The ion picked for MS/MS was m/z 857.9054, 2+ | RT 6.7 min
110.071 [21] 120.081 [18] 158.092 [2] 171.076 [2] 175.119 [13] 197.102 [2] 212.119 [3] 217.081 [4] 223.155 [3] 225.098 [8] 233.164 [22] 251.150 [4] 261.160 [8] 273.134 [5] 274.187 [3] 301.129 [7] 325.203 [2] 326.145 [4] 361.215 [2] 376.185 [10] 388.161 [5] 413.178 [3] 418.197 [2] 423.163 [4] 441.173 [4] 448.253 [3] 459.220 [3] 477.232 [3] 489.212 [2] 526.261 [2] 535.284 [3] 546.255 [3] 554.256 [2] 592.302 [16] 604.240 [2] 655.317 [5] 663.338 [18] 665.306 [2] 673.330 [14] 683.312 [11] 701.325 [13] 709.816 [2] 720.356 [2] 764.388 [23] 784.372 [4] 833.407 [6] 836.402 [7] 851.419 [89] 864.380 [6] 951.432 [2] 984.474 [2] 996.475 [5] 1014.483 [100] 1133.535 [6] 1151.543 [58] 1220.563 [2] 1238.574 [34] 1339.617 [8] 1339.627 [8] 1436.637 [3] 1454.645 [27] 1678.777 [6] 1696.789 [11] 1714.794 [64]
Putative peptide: FLDTSHYSTAGSSSVR
Estimated probability: 99%
PTMs: none
Elemental formula: C73H111N21O27
Calculated monoisotopic mass: 1713.7958 Da
Neutral mass: 1713.796 Da
Stretches of unproven order: none
Identified fragments: 1014.48 = y10+ | 851.42 = y9+ | 1714.79 = p+ | 1151.54 = y11+ | 1238.57 = y12+ | 1454.65 = y14+ | 764.39 = y8+ | 233.16 = a2+ | 110.07 = immonium H | 120.08 = immonium F | 663.34 = y7+ | 592.30 = y6+ | 673.33 = a6+ | 175.12 = y1+ | 701.33 = b6+ | 683.31 = b6-H2O+ | 376.19 = b3+ | 1339.63 = y13+ | 225.10 = int(SH) | 261.16 = b2+ | 301.13 = int(HY) | 1133.54 = y11-H2O+ | 864.38 = b7+ | 833.41 = y9-H2O+ | 996.48 = y10-H2O+ | 273.13 = int(HY-CO) | 388.16 = int(SHY) | 441.17 = int(DTSH) | 326.15 = int(TSH) | 784.37 = y15++ | 217.08 = int(DT) | 546.26 = b5-H2O+ | 1436.64 = y14-H2O+ | 477.23 = b4+ | 274.19 = y2+ | 535.28 = y5+ | 448.25 = y4+ | 459.22 = b4-H2O+ | 1220.56 = y12-H2O+ | 489.21 = int(TSHY) | 158.09 = y1-NH3+ | 361.22 = y3+ | 951.43 = b8+ | 197.10 = int(SH-CO)

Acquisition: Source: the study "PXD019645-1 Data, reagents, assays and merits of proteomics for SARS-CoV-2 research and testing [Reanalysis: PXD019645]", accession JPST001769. Protein digestion was performed with trypsin. The instrument used was Orbitrap Fusion Lumos.